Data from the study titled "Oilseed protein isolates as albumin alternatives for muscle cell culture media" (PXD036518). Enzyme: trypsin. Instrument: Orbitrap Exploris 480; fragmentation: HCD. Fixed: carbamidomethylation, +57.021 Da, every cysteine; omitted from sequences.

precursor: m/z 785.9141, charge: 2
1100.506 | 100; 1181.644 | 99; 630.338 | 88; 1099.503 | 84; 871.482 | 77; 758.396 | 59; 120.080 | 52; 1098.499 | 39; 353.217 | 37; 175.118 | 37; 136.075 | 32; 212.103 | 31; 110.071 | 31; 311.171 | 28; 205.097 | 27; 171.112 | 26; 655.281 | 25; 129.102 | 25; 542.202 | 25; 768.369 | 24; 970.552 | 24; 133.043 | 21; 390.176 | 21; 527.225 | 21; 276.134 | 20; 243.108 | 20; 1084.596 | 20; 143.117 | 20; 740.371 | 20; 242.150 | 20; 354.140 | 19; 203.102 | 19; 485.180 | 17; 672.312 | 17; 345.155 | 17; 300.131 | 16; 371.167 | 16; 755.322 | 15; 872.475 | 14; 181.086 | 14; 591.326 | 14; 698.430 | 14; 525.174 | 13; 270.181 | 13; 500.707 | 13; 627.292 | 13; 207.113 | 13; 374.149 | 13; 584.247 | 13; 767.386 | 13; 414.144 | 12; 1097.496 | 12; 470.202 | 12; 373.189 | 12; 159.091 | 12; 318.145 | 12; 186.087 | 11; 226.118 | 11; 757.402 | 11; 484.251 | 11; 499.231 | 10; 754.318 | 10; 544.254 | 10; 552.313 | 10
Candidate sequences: {"FGANPNVIQPMNIR": "99%"}
Mods: none
Formula: C69H111N21O19S
Calculated mass: 1569.8086 Da
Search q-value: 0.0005
Cleavage: one end was not made by the enzyme
Annotation:
1100.506 | 100 (none); 1181.644 | 99 (y10); 630.338 | 88 (y5); 1099.503 | 84 (none); 871.482 | 77 (y7); 758.396 | 59 (y6); 120.080 | 52 (imm. F); 1098.499 | 39 (none); 353.217 | 37 (none); 175.118 | 37 (y1); 136.075 | 32 (none); 212.103 | 31 (none); 110.071 | 31 (none); 311.171 | 28 (int. PNV); 205.097 | 27 (b2); 171.112 | 26 (none); 655.281 | 25 (none); 129.102 | 25 (none); 542.202 | 25 (none); 768.369 | 24 (none); 970.552 | 24 (y8); 133.043 | 21 (none); 390.176 | 21 (b4); 527.225 | 21 (none); 276.134 | 20 (b3); 243.108 | 20 (int. GAN); 1084.596 | 20 (y9); 143.117 | 20 (none); 740.371 | 20 (none); 242.150 | 20 (none); 354.140 | 19 (none); 203.102 | 19 (none); 485.180 | 17 (none); 672.312 | 17 (none); 345.155 | 17 (none); 300.131 | 16 (none); 371.167 | 16 (none); 755.322 | 15 (none); 872.475 | 14 (none); 181.086 | 14 (none); 591.326 | 14 (y10++); 698.430 | 14 (none); 525.174 | 13 (none); 270.181 | 13 (none); 500.707 | 13 (none); 627.292 | 13 (none); 207.113 | 13 (none); 374.149 | 13 (none); 584.247 | 13 (b6-NH3); 767.386 | 13 (none); 414.144 | 12 (none); 1097.496 | 12 (none); 470.202 | 12 (b5-NH3); 373.189 | 12 (none); 159.091 | 12 (none); 318.145 | 12 (none); 186.087 | 11 (none); 226.118 | 11 (none); 757.402 | 11 (none); 484.251 | 11 (none); 499.231 | 10 (none); 754.318 | 10 (none); 544.254 | 10 (none); 552.313 | 10 (int. PNVIQ)